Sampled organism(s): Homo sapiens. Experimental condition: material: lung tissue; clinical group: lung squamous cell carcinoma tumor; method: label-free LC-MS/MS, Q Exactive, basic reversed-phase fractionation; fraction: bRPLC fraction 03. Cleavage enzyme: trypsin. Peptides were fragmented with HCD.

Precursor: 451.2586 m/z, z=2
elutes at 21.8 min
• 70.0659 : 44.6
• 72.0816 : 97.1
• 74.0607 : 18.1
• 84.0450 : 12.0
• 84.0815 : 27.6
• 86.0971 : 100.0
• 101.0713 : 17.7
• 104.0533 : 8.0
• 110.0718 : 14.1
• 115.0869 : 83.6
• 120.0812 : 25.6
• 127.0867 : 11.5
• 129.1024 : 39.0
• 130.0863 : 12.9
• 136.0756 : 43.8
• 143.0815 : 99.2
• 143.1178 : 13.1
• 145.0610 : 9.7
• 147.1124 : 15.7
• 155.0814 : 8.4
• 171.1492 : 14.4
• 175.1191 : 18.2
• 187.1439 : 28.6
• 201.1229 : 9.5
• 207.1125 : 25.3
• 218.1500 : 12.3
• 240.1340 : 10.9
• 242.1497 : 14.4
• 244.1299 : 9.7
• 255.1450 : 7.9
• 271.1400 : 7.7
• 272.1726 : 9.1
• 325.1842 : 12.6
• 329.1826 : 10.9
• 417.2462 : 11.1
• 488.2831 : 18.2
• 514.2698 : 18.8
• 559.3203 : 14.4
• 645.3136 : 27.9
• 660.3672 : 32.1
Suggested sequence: [+43.0058]-VVTAAAQAK [secure]
Modified residues: carbamylation on the N-terminus
Formula: C38H68N12O13
Bond coverage: 7 of 8
Observed mass: 900.503 Da
Peak assignments: imm. V 72.0816; imm. T 74.0607; imm. Q-NH3 84.0450; imm. K-NH3 84.0815; imm. Q 101.0713; a1 115.0869; y1-H2O 129.1024; y1-NH3 130.0863; b1 143.0815; y1 147.1124; y2-NH3 201.1229; y2 218.1500; b2 242.1497; int(TAA) 244.1299; int(AAQ) 271.1400; b3-H2O 325.1842; y3-NH3 329.1826; y4 417.2462; y5 488.2831; y6 559.3203; y7 660.3672